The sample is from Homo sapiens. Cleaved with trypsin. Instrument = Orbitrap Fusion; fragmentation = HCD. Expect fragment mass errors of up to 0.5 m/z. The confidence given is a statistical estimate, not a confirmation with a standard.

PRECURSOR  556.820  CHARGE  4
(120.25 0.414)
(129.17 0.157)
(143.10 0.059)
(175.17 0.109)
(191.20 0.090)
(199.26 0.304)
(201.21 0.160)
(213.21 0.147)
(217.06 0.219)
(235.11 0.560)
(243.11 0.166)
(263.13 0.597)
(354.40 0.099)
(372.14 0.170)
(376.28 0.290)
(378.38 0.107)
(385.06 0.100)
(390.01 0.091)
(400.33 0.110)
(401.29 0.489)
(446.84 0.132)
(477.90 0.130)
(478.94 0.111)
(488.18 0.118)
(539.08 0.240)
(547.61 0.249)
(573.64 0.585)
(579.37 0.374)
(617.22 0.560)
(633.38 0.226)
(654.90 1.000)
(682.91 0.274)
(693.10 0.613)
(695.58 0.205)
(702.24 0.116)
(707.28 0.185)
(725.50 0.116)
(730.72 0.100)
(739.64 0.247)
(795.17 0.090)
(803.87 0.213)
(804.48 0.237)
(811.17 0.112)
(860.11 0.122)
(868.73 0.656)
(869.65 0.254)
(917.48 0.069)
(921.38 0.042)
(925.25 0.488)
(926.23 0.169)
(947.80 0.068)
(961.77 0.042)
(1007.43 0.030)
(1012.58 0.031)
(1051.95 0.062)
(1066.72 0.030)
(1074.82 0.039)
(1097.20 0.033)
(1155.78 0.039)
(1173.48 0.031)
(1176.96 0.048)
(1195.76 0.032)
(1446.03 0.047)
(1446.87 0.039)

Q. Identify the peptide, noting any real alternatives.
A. FDLLEELVAKEVLHALKEK [99%]

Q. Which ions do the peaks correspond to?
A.
immonium F: 120.25
y1-H2O: 129.17
a2: 235.11
b2: 263.13
b3: 376.28
y15³⁺: 579.37
y16³⁺: 617.22
y11²⁺: 633.38
y17³⁺: 654.90
y12²⁺: 682.91
y18³⁺: 693.10
y6-H2O: 707.28
y6: 725.50
y13²⁺: 739.64
y14-H2O²⁺: 795.17
y14²⁺: 804.48
y15²⁺: 868.73
y16²⁺: 925.25
b9-H2O: 1012.58
y9: 1066.72

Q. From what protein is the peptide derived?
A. m-AAA protease-interacting protein 1, mitochondrial (MAIP1, Q8WWC4), residues 164 to 182.